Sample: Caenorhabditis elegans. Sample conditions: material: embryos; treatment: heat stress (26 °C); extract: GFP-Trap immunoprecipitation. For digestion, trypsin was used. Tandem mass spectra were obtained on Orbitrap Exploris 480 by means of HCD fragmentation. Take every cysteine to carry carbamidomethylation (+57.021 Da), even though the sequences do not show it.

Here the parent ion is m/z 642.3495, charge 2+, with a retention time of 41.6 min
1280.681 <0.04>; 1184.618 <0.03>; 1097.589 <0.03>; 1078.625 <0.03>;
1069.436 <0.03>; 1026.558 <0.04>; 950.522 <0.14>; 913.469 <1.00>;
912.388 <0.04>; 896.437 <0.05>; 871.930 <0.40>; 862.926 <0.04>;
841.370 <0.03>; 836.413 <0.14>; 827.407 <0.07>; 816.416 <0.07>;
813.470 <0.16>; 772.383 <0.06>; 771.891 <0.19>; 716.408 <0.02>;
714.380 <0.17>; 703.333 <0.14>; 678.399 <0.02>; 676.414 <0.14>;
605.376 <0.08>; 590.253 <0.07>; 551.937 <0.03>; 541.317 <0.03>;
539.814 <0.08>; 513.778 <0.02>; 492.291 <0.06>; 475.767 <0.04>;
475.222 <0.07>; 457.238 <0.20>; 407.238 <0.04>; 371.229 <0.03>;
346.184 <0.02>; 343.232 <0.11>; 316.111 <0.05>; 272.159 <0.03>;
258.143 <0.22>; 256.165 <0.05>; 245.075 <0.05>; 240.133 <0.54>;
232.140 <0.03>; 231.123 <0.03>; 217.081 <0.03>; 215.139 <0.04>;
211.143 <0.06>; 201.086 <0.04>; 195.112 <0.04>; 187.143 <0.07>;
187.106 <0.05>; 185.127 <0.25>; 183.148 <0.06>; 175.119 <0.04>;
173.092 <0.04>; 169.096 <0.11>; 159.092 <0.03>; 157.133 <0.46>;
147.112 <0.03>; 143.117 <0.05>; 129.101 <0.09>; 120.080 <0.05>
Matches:
1) VSALPLIDENGR - confident, 99%
Chemical formula: C55H94N16O19
Error: -2.9 ppm
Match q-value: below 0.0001
Protein match: CBS domain-containing protein (aakg-1, A0A1T5HUK9)
Organism: Caenorhabditis elegans
Observed mass: 1282.684 Da
Marked peaks: 157.133 internal AL-CO | 169.096 b2-H2O | 175.119 y1 | 183.148 internal LP-CO | 185.127 internal AL | 187.106 b2 | 211.143 internal LP | 217.081 internal DE-CO | 232.140 y2 | 240.133 b3-H2O | 245.075 internal DE | 258.143 b3 | 272.159 internal SAL | 343.232 a4 | 346.184 y3 | 371.229 b4 | 457.238 y8++ | 475.222 y4 | 513.778 y9++ | 590.253 y5 | 703.333 y6 | 816.416 y7 | 896.437 y8-NH3 | 913.469 y8 | 1026.558 y9 | 1097.589 y10 | 1184.618 y11